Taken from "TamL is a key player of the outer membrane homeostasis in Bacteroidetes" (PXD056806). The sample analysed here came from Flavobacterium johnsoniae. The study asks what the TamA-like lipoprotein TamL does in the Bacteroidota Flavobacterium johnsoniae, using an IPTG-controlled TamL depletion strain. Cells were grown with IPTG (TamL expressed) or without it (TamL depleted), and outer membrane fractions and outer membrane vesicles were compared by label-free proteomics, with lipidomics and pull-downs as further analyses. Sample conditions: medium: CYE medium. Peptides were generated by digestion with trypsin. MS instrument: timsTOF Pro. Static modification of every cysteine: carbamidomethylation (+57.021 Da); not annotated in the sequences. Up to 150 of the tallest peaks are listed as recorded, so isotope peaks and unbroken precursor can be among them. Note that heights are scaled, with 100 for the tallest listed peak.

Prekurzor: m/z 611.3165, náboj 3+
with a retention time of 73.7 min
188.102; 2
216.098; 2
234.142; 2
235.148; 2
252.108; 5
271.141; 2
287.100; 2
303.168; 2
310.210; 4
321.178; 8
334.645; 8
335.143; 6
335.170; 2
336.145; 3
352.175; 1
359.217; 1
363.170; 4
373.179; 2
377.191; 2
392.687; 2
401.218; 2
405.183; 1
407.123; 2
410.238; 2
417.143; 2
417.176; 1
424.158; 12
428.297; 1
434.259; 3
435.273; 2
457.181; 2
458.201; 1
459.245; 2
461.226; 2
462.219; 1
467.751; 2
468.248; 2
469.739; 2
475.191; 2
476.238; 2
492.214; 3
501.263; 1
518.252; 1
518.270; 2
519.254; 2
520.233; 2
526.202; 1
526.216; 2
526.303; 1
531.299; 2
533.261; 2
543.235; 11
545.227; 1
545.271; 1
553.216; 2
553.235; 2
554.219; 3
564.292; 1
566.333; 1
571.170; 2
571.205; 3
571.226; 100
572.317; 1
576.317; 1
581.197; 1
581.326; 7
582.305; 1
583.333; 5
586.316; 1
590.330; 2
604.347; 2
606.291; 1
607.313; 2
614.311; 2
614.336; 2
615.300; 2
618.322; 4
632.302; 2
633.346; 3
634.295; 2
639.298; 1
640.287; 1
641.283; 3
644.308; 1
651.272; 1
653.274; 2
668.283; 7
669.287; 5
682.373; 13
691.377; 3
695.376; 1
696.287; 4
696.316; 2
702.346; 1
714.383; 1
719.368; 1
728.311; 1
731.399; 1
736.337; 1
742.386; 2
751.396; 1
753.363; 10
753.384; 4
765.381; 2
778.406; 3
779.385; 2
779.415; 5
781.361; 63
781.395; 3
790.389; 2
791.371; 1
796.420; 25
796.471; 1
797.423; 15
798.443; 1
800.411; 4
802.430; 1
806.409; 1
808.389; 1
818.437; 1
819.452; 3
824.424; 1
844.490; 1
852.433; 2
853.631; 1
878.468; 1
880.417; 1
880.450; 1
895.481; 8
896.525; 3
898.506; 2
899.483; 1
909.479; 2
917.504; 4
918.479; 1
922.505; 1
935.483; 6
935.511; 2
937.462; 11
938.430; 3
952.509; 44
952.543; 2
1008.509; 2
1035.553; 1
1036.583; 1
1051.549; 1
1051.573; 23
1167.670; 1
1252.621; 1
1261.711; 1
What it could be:
1. HNGDFPIVGVNTFLSSK - 99%
Monoisotopic mass: 1830.9264 Da
Backbone bonds with an ion: 13 of 16
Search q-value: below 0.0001
Protein: Fused isobutyryl-CoA mutase (icmF, A0A1J7CIH4)
Position in protein: 1046-1062
Species: Flavobacterium johnsoniae
Measured neutral mass: 1830.928 Da
Residues the ladder does not order: H1-N2, G3-D4, S16-K17
Labelled peaks: 571.23 [b_5]; 781.36 [b_7]; 952.51 [y_9]; 796.42 [y_7]; 1051.57 [y_10]; 797.42 [y_7+i]; 682.37 [y_6]; 424.16 [b_4]; 937.46 [b_9]; 753.36 [a_7]; 321.18 [y_3]; 334.65 [b_6^2]; 895.48 [y_8]; 581.33 [y_5]; 668.28 [b_6]; 935.48 [y_9-NH3]; 335.14 [b_6^2+i]; 252.11 [b_2]; 669.29 [b_6+i]; 310.21 [int PIV]; 778.41 [y_7-H2O]; 434.26 [y_4]; 303.17 [y_3-H2O]; 234.14 [y_2]; 467.75 [y_9-H2O^2]; 216.10 [int NT]; 287.10 [int NGD]; 779.39 [y_7-NH3]; 852.43 [a_8]; 271.14 [int GVN]; 188.10 [int NT-CO]; 407.12 [b_4-NH3]; 553.22 [b_5-H2O]; 880.42 [b_8]; 1261.71 [y_12]; 640.29 [a_6]; 878.47 [y_8-NH3]; 417.18 [int GDFP]; 564.29 [y_5-NH3]